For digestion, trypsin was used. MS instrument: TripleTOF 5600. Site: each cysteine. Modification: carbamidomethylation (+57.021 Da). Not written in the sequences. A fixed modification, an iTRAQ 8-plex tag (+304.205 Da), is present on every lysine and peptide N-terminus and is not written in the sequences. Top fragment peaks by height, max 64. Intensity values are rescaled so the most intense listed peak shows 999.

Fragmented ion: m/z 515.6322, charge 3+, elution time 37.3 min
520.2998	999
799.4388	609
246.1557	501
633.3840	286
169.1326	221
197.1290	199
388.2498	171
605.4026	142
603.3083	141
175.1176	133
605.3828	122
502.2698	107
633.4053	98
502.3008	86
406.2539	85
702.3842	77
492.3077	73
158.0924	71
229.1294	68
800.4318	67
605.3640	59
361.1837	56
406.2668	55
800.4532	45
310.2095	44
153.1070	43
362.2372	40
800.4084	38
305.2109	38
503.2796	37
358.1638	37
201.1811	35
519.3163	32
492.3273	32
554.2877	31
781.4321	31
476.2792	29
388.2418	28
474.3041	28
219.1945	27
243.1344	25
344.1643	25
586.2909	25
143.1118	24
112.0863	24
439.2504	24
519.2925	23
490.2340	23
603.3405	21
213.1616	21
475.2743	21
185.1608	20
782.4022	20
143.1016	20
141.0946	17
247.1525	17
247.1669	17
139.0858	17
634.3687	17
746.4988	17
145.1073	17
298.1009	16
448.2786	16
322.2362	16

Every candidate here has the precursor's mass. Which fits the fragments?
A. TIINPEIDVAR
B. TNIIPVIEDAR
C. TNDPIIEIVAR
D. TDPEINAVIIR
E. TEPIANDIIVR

Candidate B. The b and y ion matches total 5 for A, 10 for B, 4 for C, 2 for D and 3 for E.

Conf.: secure, 99%
Fragment annotation: 175.1176 (y1), 246.1557 (y2), 361.1837 (y3), 490.2340 (y4), 603.3083 (y5), 702.3842 (y6), 799.4388 (y7), 406.2539 (b1), 520.2998 (b2), 633.3840 (b3), 158.0924 (y1-17), 229.1294 (y2-17), 586.2909 (y5-17), 781.4321 (y7-18), 782.4022 (y7-17), 502.3008 (b2-18), 503.2796 (b2-17), 492.3077 (a2), 605.3828 (a3), 169.1326 (internal PV-28), 197.1290 (internal PV), 213.1616 (internal VI), 243.1344 (internal IE), 310.2095 (internal IPV), 112.0863 (imm. R-17), 305.2109 (whole tag)